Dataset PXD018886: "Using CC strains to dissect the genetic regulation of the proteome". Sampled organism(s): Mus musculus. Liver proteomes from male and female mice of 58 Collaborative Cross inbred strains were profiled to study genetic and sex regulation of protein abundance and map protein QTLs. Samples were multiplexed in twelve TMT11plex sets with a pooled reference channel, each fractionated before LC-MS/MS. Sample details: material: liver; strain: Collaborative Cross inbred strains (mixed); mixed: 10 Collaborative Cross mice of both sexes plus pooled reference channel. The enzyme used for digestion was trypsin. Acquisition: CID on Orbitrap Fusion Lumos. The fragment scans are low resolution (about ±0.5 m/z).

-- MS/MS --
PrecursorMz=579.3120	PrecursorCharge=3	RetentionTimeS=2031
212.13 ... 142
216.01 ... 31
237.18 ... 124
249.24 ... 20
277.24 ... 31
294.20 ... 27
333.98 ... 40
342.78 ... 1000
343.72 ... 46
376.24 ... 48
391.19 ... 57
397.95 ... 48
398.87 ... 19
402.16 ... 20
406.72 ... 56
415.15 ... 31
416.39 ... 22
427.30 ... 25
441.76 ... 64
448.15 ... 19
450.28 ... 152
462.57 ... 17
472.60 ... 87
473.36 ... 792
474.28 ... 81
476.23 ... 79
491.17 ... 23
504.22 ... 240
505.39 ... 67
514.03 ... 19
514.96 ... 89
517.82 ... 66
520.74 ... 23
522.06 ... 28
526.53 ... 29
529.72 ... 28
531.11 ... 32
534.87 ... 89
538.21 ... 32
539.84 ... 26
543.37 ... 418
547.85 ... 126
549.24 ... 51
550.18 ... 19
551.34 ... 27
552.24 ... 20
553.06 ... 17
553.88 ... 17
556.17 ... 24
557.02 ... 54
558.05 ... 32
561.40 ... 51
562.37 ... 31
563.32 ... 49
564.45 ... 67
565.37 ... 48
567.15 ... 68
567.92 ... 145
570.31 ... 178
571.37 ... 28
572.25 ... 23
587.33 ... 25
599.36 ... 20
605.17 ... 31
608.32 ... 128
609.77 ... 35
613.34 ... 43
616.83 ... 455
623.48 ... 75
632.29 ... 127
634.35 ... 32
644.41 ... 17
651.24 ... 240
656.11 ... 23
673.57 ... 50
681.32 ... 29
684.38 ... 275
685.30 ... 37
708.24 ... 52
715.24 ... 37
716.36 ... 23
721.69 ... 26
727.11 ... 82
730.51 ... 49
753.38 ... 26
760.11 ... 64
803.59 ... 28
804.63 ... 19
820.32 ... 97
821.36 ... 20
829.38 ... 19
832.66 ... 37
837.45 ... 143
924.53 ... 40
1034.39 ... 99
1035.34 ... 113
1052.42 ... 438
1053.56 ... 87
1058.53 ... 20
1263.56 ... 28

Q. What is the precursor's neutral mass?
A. Mass (neutral) 1734.914 Da, computed as (m/z − 1.00728) × 3.

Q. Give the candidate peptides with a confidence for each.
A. YLNIFGESQPNPK[+229.1629] (confidence 99%)

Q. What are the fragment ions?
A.
237.18  y2 2+
277.24  b2
342.78  y4 2+
376.24  y1
391.19  b3
450.28  y6 2+
473.36  y2
474.28  y2 iso1
504.22  b4
505.39  b4 iso1
514.96  y7 2+
543.37  y8 2+
570.31  y3-NH3
571.37  y3-NH3 iso1
587.33  y3
608.32  y9-NH3 2+ or y9-H2O 2+
616.83  y9 2+
632.29  b11 2+
651.24  b5
684.38  y4
685.30  y4 iso1
708.24  b6
730.51  y11 2+
820.32  b7-NH3
821.36  b7-NH3 iso1
837.45  b7
924.53  b8
1034.39  b9-H2O
1052.42  b9
1053.56  b9 iso1
1263.56  b11

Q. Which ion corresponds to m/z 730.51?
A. The peak at m/z 730.51 is assigned to y11 2+, which represents the last 11 residues (NIFGESQPNPK), charge 2+.

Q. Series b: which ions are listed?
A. b2, b3, b4, b5, b6, b7, b8, b9 and b11.